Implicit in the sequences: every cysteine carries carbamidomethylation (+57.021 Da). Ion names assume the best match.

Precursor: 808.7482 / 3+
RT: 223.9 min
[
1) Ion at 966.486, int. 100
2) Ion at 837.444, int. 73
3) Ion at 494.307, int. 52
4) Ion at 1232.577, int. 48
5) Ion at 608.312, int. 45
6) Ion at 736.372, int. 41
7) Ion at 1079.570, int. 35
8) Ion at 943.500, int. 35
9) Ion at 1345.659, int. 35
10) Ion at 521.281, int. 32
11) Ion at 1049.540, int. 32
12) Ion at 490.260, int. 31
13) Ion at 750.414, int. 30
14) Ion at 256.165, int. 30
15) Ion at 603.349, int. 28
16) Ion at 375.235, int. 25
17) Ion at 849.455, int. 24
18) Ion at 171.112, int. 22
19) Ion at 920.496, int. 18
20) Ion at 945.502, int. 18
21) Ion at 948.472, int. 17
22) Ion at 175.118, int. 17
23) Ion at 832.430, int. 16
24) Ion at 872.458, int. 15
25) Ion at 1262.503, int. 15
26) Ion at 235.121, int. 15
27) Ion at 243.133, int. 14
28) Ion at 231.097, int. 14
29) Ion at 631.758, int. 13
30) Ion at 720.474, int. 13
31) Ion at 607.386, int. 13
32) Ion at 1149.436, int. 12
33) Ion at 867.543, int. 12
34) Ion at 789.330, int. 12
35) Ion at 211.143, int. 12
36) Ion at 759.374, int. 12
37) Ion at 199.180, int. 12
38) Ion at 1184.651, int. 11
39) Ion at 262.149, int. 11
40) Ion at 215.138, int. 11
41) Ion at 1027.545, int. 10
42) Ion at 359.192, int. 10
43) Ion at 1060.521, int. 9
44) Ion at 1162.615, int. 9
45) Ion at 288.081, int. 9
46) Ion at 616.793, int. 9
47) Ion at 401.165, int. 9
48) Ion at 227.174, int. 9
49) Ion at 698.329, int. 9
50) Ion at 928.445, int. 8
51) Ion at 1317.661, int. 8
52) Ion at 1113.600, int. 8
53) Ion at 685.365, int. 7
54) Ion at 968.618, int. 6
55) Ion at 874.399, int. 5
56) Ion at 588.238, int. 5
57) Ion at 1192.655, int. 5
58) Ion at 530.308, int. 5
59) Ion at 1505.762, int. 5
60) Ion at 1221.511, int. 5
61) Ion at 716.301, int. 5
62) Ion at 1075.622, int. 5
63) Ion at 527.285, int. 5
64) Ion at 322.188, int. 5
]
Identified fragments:
175.118,y1 +R
262.149,y2 +S
375.235,y3 +I
490.260,y4 +D
603.349,y5 +L
750.414,y6 +F
837.444,y7 +S
966.486,y8 +E
1079.570,y9 +I
1192.655,y10 +L
359.192,b3 +KTE
527.285,b5 +PA
945.502,b9
1060.521,b10 +D
1232.577,b12 +GD
616.793,b12++
1345.659,b13 +L
948.472,y8-H2O
1317.661,a13
199.180,int LI-CO
215.138,int IE-CO
227.174,int LI
231.097,int TE
243.133,int IE
288.081,int DGD
401.165,int IDGD
Likeliest peptide: KTEPATGFIDGDLIESFLDISR, 99%
Modified residues: none | Calculated monoisotopic mass: 2423.2220 Da | Mass error: +0.3 ppm | Intensity explained: 50% | Protein match: DNA damage-binding protein 1 (DDB1, Q16531) | Protein positions: 1081-1102

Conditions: Species: Homo sapiens. The peptides result from digestion with trypsin. Method used for fragmentation: HCD.